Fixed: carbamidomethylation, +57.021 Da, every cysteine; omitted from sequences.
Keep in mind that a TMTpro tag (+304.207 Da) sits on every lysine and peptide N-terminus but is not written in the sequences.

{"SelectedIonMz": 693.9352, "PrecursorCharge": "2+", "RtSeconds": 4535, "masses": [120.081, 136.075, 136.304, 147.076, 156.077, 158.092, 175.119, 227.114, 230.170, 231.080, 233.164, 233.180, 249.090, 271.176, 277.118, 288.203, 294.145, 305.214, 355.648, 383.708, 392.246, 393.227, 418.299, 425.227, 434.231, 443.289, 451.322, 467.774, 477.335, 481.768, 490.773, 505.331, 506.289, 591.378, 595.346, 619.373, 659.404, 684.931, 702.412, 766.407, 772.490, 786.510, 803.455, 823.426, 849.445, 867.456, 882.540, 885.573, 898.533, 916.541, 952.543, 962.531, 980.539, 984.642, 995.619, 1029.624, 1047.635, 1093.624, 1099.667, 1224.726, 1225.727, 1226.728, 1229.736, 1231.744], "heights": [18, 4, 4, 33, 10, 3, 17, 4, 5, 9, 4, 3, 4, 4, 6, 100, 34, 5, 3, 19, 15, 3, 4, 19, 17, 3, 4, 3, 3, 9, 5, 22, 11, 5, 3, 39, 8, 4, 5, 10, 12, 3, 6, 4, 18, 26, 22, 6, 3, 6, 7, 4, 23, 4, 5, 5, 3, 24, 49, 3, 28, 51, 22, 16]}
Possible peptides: {"SLPGLIVDLR": 0.99}
Molecular formula: C57[13C]7H112N14[15N]2O17; Calculated mass: 1385.8567 Da; Error: -0.6 ppm; Share of listed intensity explained: 34%; Bond coverage: 8 of 9; Protein match: Vacuolar protein sorting-associated protein 45 (Vps45, P97390); Location: 402-411; Protein's organism: Mus musculus; Cleavage: one end was not made by the enzyme; Residues whose order the peaks leave open: P3-G4
Fragment assignments: y1-17 at 158.092; y1 at 175.119; y2-17 at 271.176; y2 at 288.203; whole tag at 305.214; b1 at 392.246; a2 at 477.335; b2 at 505.331; internal PGLIVD at 595.346; b4 at 659.404; precursor-18^2 at 684.931; b5 at 772.490; y8 at 882.540; b6 at 885.573; b7 at 984.642; y9 at 995.619; b8 at 1099.667

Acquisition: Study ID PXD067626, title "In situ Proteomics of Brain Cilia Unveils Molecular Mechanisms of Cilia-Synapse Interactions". This sample is of Mus musculus origin. Digestion protease: trypsin. Fragmentation was done with HCD.